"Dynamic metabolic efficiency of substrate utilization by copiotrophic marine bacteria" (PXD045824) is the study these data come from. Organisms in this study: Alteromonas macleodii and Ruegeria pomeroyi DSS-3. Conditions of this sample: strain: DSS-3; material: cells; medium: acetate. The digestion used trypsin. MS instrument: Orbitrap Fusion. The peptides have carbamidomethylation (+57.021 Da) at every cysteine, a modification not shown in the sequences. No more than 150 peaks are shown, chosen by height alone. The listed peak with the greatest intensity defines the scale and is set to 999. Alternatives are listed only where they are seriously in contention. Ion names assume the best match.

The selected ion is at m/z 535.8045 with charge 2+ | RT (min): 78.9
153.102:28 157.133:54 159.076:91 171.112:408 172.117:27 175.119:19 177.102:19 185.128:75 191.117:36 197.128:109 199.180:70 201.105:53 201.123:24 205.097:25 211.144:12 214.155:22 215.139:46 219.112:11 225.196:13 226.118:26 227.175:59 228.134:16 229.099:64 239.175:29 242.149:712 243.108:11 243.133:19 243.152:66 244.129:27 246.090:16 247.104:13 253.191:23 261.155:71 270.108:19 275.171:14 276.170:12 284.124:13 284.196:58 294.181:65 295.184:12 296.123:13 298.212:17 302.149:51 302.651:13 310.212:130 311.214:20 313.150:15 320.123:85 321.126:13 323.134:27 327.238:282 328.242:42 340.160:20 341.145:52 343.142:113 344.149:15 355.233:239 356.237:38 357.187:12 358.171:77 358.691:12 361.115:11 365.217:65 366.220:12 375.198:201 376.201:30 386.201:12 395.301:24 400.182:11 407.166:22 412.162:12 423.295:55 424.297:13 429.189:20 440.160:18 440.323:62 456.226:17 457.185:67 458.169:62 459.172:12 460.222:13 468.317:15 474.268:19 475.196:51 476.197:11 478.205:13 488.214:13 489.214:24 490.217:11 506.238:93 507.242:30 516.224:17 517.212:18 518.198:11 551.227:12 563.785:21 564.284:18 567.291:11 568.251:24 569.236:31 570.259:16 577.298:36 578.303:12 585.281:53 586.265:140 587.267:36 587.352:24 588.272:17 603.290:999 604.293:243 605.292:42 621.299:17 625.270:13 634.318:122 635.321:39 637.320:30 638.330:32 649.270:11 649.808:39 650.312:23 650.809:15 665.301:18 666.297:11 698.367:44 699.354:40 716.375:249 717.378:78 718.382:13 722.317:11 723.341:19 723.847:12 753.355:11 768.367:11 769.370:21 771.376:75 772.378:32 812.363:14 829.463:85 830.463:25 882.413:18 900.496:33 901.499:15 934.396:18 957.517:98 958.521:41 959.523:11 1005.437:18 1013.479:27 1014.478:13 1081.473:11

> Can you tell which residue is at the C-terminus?
Lysine, written K.

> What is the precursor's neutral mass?
Computed: 1069.594 Da. Method: (m/z − 1.00728) × 2.

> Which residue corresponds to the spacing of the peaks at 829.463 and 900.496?
It works out to 71.033, which fits alanine (A) (residue mass 71.037).

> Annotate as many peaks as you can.
261.16 y2 +NK
375.20 y3 +N
506.24 y4 +M
603.29 y5 +P
302.15 y5(2+)
716.38 y6 +L
358.69 y6(2+)
829.46 y7 +L
900.50 y8 +A
957.52 y9 +G
171.11 b2 +LG
242.15 b3 +A
355.23 b4 +L
468.32 b5 +L
244.13 y2-NH3
357.19 y3-H2O
358.17 y3-NH3
489.21 y4-NH3
586.27 y5-NH3
699.35 y6-NH3
153.10 b2-H2O
214.16 a3
327.24 a4
440.32 a5
157.13 AL-CO internal
185.13 AL internal
199.18 LL-CO internal
201.11 PM-CO internal
211.14 LP internal
227.18 LL internal
229.10 PM internal
246.09 MN internal
298.21 ALL internal
343.14 PMN internal
456.23 LPMN internal
457.19 PMNN internal
172.12 b2 iso1
243.15 b3 iso1
302.65 y5(2+) iso1
328.24 a4 iso1
344.15 PMN internal iso1
356.24 b4 iso1
376.20 y3 iso1
490.22 y4-NH3 iso1
507.24 y4 iso1
587.27 y5-NH3 iso1
588.27 y5-NH3 iso2
604.29 y5 iso1
605.29 y5 iso2
717.38 y6 iso1
718.38 y6 iso2
830.46 y7 iso1
901.50 y8 iso1
958.52 y9 iso1
959.52 y9 iso2

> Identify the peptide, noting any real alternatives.
LGALLPMNNK (confident)
Likely also present: SAFGDLNQHGPDAFK, 3+, precursor 535.25. Ions: b2 159.08, y2 294.18, y3 365.22, y5 577.30, y6 634.32, y7 771.38, y9 1013.48